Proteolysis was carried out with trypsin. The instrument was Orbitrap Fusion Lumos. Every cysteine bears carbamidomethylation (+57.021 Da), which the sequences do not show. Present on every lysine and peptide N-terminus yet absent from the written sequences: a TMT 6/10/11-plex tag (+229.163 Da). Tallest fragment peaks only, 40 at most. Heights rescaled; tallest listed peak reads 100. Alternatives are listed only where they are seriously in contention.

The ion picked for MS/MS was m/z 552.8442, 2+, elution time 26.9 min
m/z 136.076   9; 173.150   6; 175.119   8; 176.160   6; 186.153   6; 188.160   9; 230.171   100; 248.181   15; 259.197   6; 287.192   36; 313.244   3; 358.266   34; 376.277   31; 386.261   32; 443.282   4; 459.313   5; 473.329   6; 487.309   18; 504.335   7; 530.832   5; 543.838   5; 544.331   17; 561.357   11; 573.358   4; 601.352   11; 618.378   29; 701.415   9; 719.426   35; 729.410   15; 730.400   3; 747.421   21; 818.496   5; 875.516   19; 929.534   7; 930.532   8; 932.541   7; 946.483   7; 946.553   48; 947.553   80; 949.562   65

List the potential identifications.
TVGGGQK
Probability correct: 0.98
Close rivals: none

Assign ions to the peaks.
230.171 whole tag
358.266 y1-18
376.277 y1
459.313 a3
487.309 b3
504.335 y2
543.838 parent-18(2+)
544.331 b4
561.357 y3
573.358 a5
601.352 b5
618.378 y4
701.415 a6
729.410 b6